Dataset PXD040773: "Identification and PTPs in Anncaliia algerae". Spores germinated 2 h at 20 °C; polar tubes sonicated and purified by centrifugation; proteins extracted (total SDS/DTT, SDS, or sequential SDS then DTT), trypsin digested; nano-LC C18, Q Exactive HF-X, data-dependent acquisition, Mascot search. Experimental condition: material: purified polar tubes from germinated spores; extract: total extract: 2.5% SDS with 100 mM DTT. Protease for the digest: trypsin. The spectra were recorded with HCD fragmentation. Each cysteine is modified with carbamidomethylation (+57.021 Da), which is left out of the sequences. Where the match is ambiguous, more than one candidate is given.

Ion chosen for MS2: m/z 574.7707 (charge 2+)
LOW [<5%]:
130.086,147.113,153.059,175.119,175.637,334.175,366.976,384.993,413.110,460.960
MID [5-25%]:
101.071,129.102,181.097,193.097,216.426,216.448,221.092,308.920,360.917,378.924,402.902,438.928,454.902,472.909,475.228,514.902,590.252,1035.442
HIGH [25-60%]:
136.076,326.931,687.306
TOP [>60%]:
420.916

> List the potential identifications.
IGYQPDENGR, 99%

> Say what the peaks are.
136.08 = imm Y, 687.31 = y6, 475.23 = y4, 101.07 = imm Q, 590.25 = y5, 1035.44 = y9, 334.18 = b3, 175.12 = y1